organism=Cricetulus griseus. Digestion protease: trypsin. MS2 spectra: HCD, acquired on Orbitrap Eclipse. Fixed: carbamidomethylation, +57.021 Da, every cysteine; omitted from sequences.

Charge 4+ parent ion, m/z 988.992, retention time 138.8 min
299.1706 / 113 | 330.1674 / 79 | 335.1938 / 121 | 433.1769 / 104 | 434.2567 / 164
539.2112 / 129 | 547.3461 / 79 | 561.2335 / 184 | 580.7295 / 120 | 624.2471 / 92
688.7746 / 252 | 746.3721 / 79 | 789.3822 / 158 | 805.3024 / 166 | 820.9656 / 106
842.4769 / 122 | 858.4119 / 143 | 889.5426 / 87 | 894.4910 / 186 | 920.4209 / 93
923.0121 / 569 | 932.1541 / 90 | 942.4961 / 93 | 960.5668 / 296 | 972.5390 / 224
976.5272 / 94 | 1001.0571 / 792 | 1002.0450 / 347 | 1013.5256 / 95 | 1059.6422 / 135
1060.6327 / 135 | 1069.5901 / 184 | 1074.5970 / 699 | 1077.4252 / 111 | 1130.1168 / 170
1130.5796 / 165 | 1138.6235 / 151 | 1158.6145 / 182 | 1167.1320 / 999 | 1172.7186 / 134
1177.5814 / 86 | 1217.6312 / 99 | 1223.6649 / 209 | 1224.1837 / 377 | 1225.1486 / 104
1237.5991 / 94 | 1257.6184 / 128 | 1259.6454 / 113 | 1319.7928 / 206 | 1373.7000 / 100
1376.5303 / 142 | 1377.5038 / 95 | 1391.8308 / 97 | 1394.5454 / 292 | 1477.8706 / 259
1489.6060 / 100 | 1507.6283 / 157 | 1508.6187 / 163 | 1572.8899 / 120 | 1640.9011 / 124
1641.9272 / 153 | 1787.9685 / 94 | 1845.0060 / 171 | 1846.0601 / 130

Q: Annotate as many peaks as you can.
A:
335.1938 y_3
434.2567 y_4
547.3461 y_5
889.5426 y_8
960.5668 y_9
1059.6422 y_10
1172.7186 y_11
1319.7928 y_12
1477.8706 y_14
1640.9011 y_15
820.9656 y_15^2+
1787.9685 y_16
894.4910 y_16^2+
1845.0060 y_17
923.0121 y_17^2+
972.5390 y_18^2+
1001.0571 y_19^2+
1074.5970 y_20^2+
1138.6235 y_21^2+
1167.1320 y_22^2+
1223.6649 y_23^2+
433.1769 b_4
561.2335 b_5
805.3024 b_7
1077.4252 b_10
1394.5454 b_13
1507.6283 b_14
1130.1168 y_21-NH3^2+
1158.6145 y_22-NH3^2+
1376.5303 b_13-H2O
1377.5038 b_13-NH3
1489.6060 b_14-H2O
299.1706 internal IGQ
330.1674 internal SEL
1508.6187 b_14 13C

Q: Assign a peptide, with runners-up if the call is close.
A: MTEAQEDGQSTSELIGQFGVGFYSAFLVADKVIVTSK (99%)

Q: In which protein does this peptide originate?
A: Endoplasmin (Hsp90b1, G3HQM6), residues 178 to 214.